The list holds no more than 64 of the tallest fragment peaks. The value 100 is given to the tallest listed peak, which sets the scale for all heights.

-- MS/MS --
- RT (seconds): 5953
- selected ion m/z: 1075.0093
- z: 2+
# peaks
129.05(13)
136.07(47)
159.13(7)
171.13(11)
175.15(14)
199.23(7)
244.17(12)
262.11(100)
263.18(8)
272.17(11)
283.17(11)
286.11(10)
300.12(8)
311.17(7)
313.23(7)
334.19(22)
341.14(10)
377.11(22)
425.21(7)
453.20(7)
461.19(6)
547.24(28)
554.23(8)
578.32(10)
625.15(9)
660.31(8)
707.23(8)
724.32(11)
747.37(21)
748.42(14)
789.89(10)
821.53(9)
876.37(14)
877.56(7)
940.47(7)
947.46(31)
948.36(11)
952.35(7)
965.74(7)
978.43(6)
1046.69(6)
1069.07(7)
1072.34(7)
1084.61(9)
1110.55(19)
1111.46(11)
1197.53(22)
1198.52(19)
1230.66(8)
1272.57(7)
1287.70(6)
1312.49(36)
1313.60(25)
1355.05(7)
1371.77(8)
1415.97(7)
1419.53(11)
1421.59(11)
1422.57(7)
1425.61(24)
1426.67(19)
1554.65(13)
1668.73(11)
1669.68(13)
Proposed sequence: VAYFNELDSYAESLGLN[Deamidated]SR
P(correct): 99%
Runners-up: nothing close
PTMs: deamidation on N17; Molecular formula: C95H141N23O34; Explained intensity: 68%
Assigned peaks:
136.07,imm. Y
171.13,b2
175.15,y1
244.17,y2-18
262.11,y2
334.19,b3
377.11,y3
453.20,a4
547.24,y5
578.32,b5-17
660.31,y6
707.23,b6-17
724.32,b6
747.37,y7
876.37,y8
877.56,y8 iso1
947.46,y9
948.36,y9 iso1
952.35,b8
1110.55,y10
1111.46,y10 iso1
1197.53,y11
1198.52,y11 iso1
1312.49,y12
1313.60,y12 iso1
1425.61,y13
1426.67,y13 iso1
1554.65,y14
1668.73,y15
1669.68,y15 iso1

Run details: Digestion: trypsin. Fragment spectra were generated by HCD and measured on Orbitrap Fusion. Fragment m/z values are accurate only to about 0.5.